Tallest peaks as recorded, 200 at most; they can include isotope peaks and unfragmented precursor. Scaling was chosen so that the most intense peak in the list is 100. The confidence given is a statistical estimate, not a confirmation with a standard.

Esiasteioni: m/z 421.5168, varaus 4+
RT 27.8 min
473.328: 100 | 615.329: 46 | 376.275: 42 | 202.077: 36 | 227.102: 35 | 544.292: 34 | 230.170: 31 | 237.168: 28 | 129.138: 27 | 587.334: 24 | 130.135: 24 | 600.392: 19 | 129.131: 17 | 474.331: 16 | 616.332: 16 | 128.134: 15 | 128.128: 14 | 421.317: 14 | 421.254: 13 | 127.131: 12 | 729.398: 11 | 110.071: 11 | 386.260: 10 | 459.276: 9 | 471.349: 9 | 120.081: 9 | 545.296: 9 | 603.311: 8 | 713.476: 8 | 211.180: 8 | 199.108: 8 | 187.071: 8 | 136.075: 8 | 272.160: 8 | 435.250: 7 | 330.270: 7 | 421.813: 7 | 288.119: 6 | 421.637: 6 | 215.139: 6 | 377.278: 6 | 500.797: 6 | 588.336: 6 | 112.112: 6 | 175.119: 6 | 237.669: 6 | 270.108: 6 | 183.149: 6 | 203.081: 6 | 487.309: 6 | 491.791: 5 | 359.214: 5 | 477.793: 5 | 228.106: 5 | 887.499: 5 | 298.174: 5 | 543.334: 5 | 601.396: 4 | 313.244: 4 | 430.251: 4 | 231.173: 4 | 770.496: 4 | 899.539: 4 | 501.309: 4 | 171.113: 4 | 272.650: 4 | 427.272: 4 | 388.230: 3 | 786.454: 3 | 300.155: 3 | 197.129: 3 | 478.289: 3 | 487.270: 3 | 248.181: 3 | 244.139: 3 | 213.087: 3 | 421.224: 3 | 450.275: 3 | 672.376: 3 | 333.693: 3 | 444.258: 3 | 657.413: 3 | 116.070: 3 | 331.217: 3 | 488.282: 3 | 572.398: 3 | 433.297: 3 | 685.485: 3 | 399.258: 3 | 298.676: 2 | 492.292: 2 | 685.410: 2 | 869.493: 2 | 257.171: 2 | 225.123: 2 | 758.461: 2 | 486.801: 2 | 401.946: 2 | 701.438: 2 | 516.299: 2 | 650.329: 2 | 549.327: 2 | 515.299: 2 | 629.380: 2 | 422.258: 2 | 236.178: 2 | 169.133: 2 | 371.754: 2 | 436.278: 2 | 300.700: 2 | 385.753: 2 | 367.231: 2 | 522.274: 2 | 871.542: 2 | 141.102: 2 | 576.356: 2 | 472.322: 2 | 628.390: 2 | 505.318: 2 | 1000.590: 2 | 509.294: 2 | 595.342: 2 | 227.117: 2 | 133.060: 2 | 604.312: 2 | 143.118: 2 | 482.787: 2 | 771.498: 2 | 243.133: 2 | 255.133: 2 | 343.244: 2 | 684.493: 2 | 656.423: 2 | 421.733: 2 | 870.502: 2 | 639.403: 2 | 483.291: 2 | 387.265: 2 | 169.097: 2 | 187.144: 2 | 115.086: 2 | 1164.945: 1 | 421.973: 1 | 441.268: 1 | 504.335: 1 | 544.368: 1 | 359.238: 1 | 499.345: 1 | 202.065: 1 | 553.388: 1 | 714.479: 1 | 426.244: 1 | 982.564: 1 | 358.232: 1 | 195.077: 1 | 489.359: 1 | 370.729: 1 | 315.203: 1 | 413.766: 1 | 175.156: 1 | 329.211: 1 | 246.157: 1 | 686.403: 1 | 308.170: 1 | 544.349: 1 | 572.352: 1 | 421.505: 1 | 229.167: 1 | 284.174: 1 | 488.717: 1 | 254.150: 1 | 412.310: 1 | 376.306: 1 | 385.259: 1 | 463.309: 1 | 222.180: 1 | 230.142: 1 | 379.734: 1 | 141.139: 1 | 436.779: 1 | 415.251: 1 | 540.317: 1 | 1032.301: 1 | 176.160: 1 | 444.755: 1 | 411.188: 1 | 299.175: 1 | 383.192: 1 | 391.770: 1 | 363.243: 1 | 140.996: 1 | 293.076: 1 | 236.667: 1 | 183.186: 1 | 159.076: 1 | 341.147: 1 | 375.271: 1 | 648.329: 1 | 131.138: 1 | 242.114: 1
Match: LK[+229.1629]ELGETPLPK[+229.1629] - near certain, 99%
Elemental formula: C72[13C]8H137N15[15N]2O21
Calculated monoisotopic mass: 1682.0384 Da
Precursor error: -0.2 ppm
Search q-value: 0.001
Measured neutral mass: 1682.038 Da
Stretches of unproven order: L1-K2
Assigned peaks:
376.275  y1
473.328  y2
237.168  y2²⁺
471.349  b2
236.178  b2²⁺
600.392  b3
300.700  b3²⁺
713.476  b4
770.496  b5
385.753  b5²⁺
899.539  b6
450.275  b6²⁺
1000.590  b7
500.797  b7²⁺
549.327  b8²⁺
441.268  b6-H2O²⁺
491.791  b7-H2O²⁺
540.317  b8-H2O²⁺
572.398  a3
685.485  a4
871.542  a6
270.108  internal GET-H2O
288.119  internal GET
300.155  internal ELG
657.413  internal K[+229.1629]ELG
230.170  whole tag
127.131  reporter ion
128.128  reporter ion
128.134  reporter ion
129.131  reporter ion
129.138  reporter ion
130.135  reporter ion
131.138  reporter ion
231.173  whole tag M+1
237.669  y2²⁺ M+1
377.278  y1 M+1
474.331  y2 M+1
492.292  b7-H2O²⁺ M+1
601.396  b3 M+1
714.479  b4 M+1
771.498  b5 M+1

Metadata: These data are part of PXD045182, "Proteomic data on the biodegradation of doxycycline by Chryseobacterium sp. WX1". The biological source of the sample is Chryseobacterium sp. P567. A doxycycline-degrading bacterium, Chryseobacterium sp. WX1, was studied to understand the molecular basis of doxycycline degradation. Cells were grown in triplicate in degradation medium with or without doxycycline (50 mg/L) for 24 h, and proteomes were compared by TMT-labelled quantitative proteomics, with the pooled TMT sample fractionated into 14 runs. Recorded for this sample: strain: WX1; material: cells; time: 24 h; medium: doxycycline degradation medium. Proteolysis: trypsin. The instrument was Orbitrap Exploris 480, and the fragmentation method was HCD.